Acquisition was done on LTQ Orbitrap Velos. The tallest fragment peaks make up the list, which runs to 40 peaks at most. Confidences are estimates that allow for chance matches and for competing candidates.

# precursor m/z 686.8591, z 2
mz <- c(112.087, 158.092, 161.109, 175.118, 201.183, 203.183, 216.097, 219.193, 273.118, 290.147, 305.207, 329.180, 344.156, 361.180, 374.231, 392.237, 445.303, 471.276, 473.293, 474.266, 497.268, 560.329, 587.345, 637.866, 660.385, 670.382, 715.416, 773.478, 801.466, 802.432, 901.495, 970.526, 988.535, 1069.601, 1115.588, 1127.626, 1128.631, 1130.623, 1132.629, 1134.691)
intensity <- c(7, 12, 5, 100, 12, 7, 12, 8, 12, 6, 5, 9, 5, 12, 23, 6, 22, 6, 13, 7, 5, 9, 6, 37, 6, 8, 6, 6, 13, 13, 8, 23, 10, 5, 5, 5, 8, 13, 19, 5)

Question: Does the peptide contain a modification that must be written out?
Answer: Yes, namely an iTRAQ 8-plex tag on the N-terminus and phosphorylation on S1.

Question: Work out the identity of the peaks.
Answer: 175.118 [y1 +R]; 290.147 [y2 +D]; 361.180 [y3 +A]; 474.266 [y4 +I]; 587.345 [y5 +L]; 715.416 [y6 +Q]; 802.432 [y7 +S]; 901.495 [y8 +V]; 158.092 [y1-NH3]; 273.118 [y2-NH3]; 344.156 [y3-NH3]; 473.293 [b2-H3PO4]; 560.329 [b3-H3PO4]; 801.466 [b5-H3PO4]; 637.866 [precursor-H3PO4²⁺]; 216.097 [internal-SQ]; 329.180 [internal-SQL]; 112.087 [immonium R-NH3]; 305.207 [cleaved tag]

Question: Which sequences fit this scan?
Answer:
- [iTRAQ8plex]-S[Phospho]VSQLIADR (prob. 0.98)

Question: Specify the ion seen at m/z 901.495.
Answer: m/z 901.495 is y8: the last 8 residues (VSQLIADR), charge 1+.

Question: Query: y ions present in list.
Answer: y1, y2, y3, y4, y5, y6, y7 and y8.

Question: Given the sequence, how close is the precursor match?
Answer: With a calculated m/z of 686.8606, the error comes to -2.1 ppm.